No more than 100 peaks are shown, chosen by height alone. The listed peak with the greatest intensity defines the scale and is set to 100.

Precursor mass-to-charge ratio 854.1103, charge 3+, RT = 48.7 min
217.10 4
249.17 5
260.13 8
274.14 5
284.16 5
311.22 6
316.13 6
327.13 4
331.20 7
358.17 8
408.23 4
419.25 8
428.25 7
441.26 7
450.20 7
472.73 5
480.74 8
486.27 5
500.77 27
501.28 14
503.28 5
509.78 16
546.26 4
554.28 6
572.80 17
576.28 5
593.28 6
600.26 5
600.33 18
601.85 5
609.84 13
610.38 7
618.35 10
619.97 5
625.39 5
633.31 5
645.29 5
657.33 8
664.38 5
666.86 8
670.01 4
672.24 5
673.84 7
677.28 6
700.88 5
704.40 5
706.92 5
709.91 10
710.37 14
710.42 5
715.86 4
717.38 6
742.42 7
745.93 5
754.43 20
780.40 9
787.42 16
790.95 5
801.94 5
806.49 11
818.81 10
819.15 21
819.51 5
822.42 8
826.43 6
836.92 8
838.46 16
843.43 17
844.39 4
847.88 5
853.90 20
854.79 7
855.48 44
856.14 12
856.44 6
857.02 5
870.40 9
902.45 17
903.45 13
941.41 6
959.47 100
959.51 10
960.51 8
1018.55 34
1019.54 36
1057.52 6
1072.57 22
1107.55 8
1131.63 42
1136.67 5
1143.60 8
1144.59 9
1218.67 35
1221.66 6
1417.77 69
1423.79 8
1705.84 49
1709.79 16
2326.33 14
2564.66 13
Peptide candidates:
  [Carbamidomethyl]-RVQLAETYLSQAALGDANADAIGR (confidence 30%)
Interpreted peaks: 959.47 -> y(10), 1417.77 -> b(12), 1131.63 -> b(9), 1019.54 -> b(8)+i, 1218.67 -> b(10), 1018.55 -> b(8), 500.77 -> b(8)-H2O²⁺, 1072.57 -> y(11), 754.43 -> b(6), 902.45 -> y(9), 838.46 -> b(7)-NH3, 787.42 -> y(8), 509.78 -> b(8)²⁺, 501.28 -> b(8)-H2O²⁺+i, 609.84 -> b(10)²⁺, 903.45 -> y(9)+i, 1143.60 -> y(12), 428.25 -> b(7)²⁺, 441.26 -> b(3), 700.88 -> b(12)-NH3²⁺, 625.39 -> b(5)

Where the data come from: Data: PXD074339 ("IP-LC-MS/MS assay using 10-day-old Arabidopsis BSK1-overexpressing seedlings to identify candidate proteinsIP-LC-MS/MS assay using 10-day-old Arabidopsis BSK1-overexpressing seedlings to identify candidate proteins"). Origin (species): Arabidopsis thaliana. The sample: material: seedlings; time: 10 days; extract: anti-GFP immunoprecipitation. Peptides were produced with trypsin as the protease. MS instrument: timsTOF Pro | fragmentation: CID.